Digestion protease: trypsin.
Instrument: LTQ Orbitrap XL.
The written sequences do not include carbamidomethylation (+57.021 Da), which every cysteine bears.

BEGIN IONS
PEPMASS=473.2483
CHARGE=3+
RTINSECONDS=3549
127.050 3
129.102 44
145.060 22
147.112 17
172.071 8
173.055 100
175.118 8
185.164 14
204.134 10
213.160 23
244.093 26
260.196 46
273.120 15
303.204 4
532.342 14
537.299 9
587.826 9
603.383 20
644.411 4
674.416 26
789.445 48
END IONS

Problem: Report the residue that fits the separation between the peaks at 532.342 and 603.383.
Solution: Here the gap is 71.041, a match for alanine (A) with its residue mass of 71.037.

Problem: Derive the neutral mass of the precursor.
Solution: It comes to 1416.723 Da, via (m/z − 1.00728) × 3.

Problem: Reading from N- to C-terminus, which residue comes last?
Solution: It is lysine (K).

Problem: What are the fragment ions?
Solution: b2 = 173.06, y8 = 789.45, y1-H2O = 129.10, y7 = 674.42, b3 = 244.09, a2 = 145.06, y6 = 603.38, y1 = 147.11, int TGN = 273.12, y5 = 532.34, y2 = 204.13, y12++ = 587.83, y11++ = 537.30, int GN = 172.07, y3 = 303.20

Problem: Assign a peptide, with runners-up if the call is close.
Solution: {"DGATGNIDAATKVGK": "99%"}

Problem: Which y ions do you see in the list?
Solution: y1, y2, y3, y5, y6, y7, y8, y11 and y12.

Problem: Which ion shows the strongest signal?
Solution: m/z 173.055 is assigned as b2, that is, the first 2 residues (DG), charge 1+.